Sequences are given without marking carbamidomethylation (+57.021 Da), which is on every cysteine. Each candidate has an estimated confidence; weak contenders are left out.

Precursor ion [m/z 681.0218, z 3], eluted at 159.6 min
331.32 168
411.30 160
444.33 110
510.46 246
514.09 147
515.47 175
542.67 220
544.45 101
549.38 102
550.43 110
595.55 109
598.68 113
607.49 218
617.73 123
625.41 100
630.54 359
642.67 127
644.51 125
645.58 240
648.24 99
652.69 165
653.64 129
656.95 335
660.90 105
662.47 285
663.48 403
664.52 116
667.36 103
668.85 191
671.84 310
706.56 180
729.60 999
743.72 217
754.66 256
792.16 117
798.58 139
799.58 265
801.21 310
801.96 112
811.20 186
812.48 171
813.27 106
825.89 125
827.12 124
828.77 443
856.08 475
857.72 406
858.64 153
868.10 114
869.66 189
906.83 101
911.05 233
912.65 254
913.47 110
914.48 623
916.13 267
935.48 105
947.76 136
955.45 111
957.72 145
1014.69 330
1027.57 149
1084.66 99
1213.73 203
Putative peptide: (+26)-AIEAVDECLGEVVDAILAK
Reliability: leaning, 80%
Observed mass: 2040.044 Da
Fragment annotation: 331.32: y3; 444.33: y4; 515.47: y5; 630.54: y6; 729.60: y7; 828.77: y8; 957.72: y9; 1014.69: y10; 644.51: y12^2; 916.13: y17^2; 411.30: b4; 510.46: b5; 625.41: b6; 914.48: b8; 1027.57: b9; 1084.66: b10; 1213.73: b11; 656.95: b12^2; 706.56: b13^2; 799.58: b15^2; 856.08: b16^2; 912.65: b17^2; 607.49: b6-H2O or b11^2

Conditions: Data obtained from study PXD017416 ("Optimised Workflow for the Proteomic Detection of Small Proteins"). The sample originates from Bacillus subtilis subsp. subtilis str. 168. Recorded for this sample: strain: 168 trp+; material: cells; extract: trypsin digest; method: LTQ Orbitrap Elite, CID. Digestion: trypsin. Spectra were acquired by CID fragmentation. Fragments were measured at unit resolution, so match them within 0.5 m/z.